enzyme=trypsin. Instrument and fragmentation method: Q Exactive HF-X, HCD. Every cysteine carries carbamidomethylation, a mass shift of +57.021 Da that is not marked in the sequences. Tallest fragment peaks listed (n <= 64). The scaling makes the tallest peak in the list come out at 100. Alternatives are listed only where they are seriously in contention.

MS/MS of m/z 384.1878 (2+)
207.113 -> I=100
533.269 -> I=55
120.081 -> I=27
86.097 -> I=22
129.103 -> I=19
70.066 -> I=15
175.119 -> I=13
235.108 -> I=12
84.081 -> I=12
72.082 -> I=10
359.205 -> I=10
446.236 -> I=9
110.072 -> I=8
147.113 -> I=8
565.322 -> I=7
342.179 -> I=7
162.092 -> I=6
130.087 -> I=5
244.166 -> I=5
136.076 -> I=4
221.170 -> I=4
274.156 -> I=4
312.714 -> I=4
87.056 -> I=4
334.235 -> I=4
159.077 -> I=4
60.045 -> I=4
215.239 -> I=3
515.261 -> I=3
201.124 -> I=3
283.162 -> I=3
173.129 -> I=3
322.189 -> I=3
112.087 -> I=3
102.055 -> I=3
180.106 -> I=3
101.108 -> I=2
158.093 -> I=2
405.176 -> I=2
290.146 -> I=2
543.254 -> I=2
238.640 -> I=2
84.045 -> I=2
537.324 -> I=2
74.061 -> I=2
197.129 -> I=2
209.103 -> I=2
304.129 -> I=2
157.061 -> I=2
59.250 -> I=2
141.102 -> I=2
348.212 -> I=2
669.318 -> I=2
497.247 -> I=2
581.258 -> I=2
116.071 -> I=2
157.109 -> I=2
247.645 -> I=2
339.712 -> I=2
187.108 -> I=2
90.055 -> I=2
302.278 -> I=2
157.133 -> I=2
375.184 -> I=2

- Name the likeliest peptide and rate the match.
    SFSSPSR, fairly high

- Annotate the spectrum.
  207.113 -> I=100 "a2"
533.269 -> I=55 "y5"
120.081 -> I=27 "imm(F)"
86.097 -> I=22 "none"
129.103 -> I=19 "none"
70.066 -> I=15 "imm(P)"
175.119 -> I=13 "y1"
235.108 -> I=12 "b2"
84.081 -> I=12 "none"
72.082 -> I=10 "none"
359.205 -> I=10 "y3"
446.236 -> I=9 "y4"
110.072 -> I=8 "none"
147.113 -> I=8 "none"
565.322 -> I=7 "none"
342.179 -> I=7 "y3-NH3"
162.092 -> I=6 "none"
130.087 -> I=5 "none"
244.166 -> I=5 "none"
136.076 -> I=4 "none"
221.170 -> I=4 "none"
274.156 -> I=4 "none"
312.714 -> I=4 "none"
87.056 -> I=4 "none"
334.235 -> I=4 "none"
159.077 -> I=4 "none"
60.045 -> I=4 "a1"
215.239 -> I=3 "none"
515.261 -> I=3 "y5-H2O"
201.124 -> I=3 "none"
283.162 -> I=3 "none"
173.129 -> I=3 "none"
322.189 -> I=3 "none"
112.087 -> I=3 "imm(R-NH3)"
102.055 -> I=3 "none"
180.106 -> I=3 "none"
101.108 -> I=2 "none"
158.093 -> I=2 "y1-NH3"
405.176 -> I=2 "none"
290.146 -> I=2 "none"
543.254 -> I=2 "none"
238.640 -> I=2 "none"
84.045 -> I=2 "none"
537.324 -> I=2 "none"
74.061 -> I=2 "none"
197.129 -> I=2 "none"
209.103 -> I=2 "none"
304.129 -> I=2 "b3-H2O"
157.061 -> I=2 "none"
59.250 -> I=2 "none"
141.102 -> I=2 "none"
348.212 -> I=2 "none"
669.318 -> I=2 "none"
497.247 -> I=2 "none"
581.258 -> I=2 "none"
116.071 -> I=2 "none"
157.109 -> I=2 "y1-H2O"
247.645 -> I=2 "none"
339.712 -> I=2 "none"
187.108 -> I=2 "none"
90.055 -> I=2 "none"
302.278 -> I=2 "none"
157.133 -> I=2 "none"
375.184 -> I=2 "parent-H2O^2"

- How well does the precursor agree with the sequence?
  Computed m/z 384.1878, giving +0.1 ppm error.

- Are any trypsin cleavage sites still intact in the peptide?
  Count: 0.